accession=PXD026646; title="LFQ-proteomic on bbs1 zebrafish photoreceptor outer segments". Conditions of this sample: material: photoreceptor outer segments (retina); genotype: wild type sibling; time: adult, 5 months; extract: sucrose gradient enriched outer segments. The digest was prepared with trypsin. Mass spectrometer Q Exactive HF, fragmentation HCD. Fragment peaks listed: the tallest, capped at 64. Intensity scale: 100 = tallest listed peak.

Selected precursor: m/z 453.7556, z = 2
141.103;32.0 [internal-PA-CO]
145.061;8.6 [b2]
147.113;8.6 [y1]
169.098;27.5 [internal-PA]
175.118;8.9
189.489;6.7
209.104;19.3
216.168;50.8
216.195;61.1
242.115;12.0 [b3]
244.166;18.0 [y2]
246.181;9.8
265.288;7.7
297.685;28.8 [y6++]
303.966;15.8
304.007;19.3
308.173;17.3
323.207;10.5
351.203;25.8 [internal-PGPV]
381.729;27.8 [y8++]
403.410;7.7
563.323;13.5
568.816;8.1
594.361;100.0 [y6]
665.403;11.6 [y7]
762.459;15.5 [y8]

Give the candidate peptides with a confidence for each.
{"GSPAPGPVPK": "secure"}